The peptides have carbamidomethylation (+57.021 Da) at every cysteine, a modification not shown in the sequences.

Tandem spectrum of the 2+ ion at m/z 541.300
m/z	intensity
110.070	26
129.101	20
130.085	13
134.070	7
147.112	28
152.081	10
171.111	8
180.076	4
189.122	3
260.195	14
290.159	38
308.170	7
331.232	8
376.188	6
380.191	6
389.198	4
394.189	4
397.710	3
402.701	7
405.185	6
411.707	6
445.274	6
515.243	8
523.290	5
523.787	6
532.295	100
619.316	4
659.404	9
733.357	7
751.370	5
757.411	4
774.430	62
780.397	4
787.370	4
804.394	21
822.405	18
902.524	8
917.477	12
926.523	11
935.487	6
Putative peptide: (+42.01)-HKDTLNALK (prob. 75%)
Assignments:
  532.295 prec-H2O 2+
  774.430 y7
  290.159 b2-H2O
  147.112 y1
  110.070 imm H
  804.394 b7-H2O
  129.101 y1-H2O
  822.405 b7
  260.195 y2
  130.085 y1-NH3
  917.477 b8-H2O
  152.081 a1
  659.404 y6
  331.232 y3
  902.524 y8
  308.170 b2
  402.701 b7-H2O 2+
  733.357 b6-H2O
  935.487 b8
  405.185 b3-H2O
  411.707 b7 2+
  376.188 b6 2+
  445.274 y4
  751.370 b6
  180.076 b1
  619.316 b5-H2O
  757.411 y7-NH3

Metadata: Sample source (organism): Flavobacterium johnsoniae UW101. Recorded for this sample: strain: UW101; material: soluble fraction; extract: SDS-PAGE gel bands, trypsin digest. The digesting enzyme was trypsin. Source instrument: Orbitrap Fusion Lumos.